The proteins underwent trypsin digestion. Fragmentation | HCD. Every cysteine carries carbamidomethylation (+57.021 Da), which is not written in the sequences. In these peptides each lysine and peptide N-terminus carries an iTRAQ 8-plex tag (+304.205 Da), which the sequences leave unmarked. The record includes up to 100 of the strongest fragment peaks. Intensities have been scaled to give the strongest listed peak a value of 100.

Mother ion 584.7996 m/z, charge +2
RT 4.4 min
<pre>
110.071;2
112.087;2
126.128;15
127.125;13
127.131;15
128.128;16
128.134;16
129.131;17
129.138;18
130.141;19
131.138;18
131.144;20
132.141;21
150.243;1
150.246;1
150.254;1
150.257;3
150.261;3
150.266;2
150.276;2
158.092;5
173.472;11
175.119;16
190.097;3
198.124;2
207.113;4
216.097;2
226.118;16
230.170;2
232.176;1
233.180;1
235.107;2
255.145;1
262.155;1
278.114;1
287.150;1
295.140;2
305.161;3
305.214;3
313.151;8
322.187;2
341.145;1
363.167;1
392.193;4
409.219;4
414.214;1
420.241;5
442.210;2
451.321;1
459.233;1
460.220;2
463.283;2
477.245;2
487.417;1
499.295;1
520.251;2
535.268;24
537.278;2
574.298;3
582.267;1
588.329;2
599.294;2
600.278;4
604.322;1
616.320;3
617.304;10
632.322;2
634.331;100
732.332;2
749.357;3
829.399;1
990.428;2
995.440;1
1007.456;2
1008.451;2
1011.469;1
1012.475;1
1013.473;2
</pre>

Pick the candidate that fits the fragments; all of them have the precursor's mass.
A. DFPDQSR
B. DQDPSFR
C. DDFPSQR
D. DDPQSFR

Answer: D

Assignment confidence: confident
Ion assignments: 634.331 = y5+ | 535.268 = b2+ | 175.119 = y1+ | 617.304 = y5-NH3+ | 313.151 = internal PQS | 158.092 = y1-NH3+ | 420.241 = b1+ | 392.193 = y3-NH3+ | 409.219 = y3+ | 305.161 = y2-NH3+ | 749.357 = y6+ | 305.214 = tag ion | 616.320 = y5-H2O+ | 295.140 = internal PQS-H2O | 322.187 = y2+ | 460.220 = internal PQSF | 112.087 = R-NH3 immonium | 632.322 = b3+ | 520.251 = y4-NH3+ | 732.332 = y6-NH3+ | 537.278 = y4+ | 341.145 = internal DPQ | 829.399 = b5-H2O+ | 363.167 = internal QSF | 604.322 = a3+